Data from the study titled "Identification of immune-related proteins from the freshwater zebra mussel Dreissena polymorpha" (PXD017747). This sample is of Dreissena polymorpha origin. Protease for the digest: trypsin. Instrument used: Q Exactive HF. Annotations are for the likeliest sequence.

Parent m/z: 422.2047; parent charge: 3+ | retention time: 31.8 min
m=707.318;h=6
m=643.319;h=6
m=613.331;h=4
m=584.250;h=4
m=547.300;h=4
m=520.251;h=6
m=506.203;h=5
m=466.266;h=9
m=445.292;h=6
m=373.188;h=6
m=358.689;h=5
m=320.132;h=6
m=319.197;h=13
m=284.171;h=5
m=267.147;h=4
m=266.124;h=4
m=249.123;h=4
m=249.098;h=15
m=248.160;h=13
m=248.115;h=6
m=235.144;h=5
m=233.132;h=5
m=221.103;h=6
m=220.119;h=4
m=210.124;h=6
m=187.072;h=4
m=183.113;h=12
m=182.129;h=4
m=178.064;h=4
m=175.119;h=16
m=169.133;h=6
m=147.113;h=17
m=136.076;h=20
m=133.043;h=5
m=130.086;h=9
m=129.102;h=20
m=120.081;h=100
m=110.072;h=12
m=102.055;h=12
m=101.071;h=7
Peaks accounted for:
a1 101.071
imm E 102.055
imm H 110.072
imm F 120.081
y1-H2O 129.102
y1-NH3 130.086
y1 147.113
int. EG 187.072
b2-H2O 248.115
y2 248.160
b2-NH3 249.098
b2 266.124
y3 319.197
b3-NH3 320.132
y4 466.266
b5-NH3 506.203
y5 613.331
Call: QHAEGEFFATK (0.99)
Monoisotopic mass: 1263.5884 Da | Bonds covered: 6 of 10 | From protein: Eukaryotic translation initiation factor 3 subunit B (DPMN_035275, A0A9D4M701) | Position in protein: 661-671 | Observed mass: 1263.592 Da | Stretches of unproven order: Q1-H2, A3-E6